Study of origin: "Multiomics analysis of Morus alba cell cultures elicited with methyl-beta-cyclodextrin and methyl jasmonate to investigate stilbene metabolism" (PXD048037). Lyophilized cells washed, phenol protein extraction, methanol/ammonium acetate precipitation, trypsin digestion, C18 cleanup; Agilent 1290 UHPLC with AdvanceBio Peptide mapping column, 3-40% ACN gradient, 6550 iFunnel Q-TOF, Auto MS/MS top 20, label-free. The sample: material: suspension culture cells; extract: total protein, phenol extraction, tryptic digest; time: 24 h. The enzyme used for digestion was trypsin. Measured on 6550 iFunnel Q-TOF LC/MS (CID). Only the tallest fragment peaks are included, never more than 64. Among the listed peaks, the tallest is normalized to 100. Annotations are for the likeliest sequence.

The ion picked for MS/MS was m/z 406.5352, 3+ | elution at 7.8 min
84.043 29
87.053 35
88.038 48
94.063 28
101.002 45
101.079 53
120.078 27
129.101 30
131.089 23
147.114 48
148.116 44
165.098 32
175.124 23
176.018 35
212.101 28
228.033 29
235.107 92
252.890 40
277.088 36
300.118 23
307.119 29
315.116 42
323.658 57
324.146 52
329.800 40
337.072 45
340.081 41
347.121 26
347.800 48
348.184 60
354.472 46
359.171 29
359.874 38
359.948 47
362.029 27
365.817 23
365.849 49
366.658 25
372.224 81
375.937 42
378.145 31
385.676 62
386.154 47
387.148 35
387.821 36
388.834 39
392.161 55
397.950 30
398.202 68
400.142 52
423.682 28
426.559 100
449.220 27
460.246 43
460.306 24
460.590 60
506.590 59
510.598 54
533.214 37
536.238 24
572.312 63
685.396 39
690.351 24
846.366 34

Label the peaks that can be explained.
147.114	y1 +K
372.224	y3 +PQ
572.312	y5 +AE
685.396	y6 +L
533.214	b4
323.658	b5^2+ +L
359.171	b6^2+ +A
846.366	b7 +E
536.238	b9^2+ +PQ
129.101	y1-H2O
386.154	b3-H2O

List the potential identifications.
HEHELAEPQK (prob. 95%)